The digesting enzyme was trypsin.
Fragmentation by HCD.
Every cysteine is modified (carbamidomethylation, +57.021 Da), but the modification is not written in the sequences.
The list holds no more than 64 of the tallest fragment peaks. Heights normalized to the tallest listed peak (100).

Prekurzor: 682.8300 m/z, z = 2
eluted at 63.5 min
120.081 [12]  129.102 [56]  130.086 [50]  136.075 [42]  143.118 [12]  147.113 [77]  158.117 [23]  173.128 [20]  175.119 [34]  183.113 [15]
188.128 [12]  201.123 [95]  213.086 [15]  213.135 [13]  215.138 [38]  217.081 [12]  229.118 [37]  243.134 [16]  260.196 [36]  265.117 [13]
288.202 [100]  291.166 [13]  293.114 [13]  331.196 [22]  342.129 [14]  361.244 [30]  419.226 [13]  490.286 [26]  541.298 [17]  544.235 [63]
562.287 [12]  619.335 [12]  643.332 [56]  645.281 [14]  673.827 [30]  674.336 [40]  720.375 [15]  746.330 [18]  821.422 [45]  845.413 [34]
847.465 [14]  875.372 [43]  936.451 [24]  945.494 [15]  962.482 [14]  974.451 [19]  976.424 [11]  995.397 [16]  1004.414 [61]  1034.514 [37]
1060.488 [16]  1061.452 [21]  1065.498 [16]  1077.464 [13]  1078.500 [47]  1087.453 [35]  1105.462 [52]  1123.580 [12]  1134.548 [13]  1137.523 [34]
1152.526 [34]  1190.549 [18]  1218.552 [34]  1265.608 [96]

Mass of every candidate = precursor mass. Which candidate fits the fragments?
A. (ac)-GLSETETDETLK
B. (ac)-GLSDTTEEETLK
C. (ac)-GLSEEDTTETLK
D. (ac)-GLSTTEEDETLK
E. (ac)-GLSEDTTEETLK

Option E: (ac)-GLSEDTTEETLK.

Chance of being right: 90%
Marked peaks: 1265.608 (y11) | 201.123 (int(LS)) | 147.113 (y1) | 544.235 (b5) | 1004.414 (b9) | 129.102 (y1-H2O) | 1105.462 (b10) | 130.086 (y1-NH3) | 821.422 (y7) | 875.372 (b8) | 215.138 (int(TL)) | 260.196 (y2) | 1087.453 (b10-H2O) | 1218.552 (b11) | 1152.526 (y10) | 673.827 (prec-H2O 2+) | 361.244 (y3) | 490.286 (y4) | 936.451 (y8) | 173.128 (int(LS-CO)) | 746.330 (b7) | 1190.549 (a11) | 1065.498 (y9) | 183.113 (int(LS-H2O)) | 720.375 (y6) | 645.281 (b6) | 1077.464 (a10) | 619.335 (y5) | 217.081 (int(SE))